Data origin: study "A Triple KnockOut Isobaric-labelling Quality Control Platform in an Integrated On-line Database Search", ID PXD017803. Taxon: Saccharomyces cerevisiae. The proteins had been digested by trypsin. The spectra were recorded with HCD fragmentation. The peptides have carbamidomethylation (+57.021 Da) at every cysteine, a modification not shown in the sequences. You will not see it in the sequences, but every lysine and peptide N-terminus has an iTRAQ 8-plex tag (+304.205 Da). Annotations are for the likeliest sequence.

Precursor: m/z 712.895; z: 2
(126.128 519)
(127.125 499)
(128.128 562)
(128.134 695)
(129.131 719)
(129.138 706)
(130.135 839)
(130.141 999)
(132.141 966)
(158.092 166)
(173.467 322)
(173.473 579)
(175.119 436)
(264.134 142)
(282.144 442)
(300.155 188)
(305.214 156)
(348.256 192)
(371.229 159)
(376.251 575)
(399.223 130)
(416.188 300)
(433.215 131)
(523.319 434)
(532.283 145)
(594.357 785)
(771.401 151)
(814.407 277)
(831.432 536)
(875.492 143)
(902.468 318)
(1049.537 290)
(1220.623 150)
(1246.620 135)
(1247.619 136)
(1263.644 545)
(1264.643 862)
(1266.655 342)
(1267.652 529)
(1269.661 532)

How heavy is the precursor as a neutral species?
First m/z − 1.00728, then × 2: 1423.775 Da.

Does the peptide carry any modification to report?
The answer is no.

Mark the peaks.
175.12 [y1], 433.22 [y4], 532.28 [y5], 831.43 [y8], 902.47 [y9], 1049.54 [y10], 376.25 [b1], 523.32 [b2], 594.36 [b3], 158.09 [y1-NH3], 416.19 [y4-NH3], 814.41 [y8-NH3], 875.49 [b6-H2O], 348.26 [a1], 282.14 [internal-PTT-H2O], 300.16 [internal-PTT], 399.22 [internal-PTTV], 305.21 [cleaved tag]

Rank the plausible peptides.
AFAPTTVNSGR - firm, 99%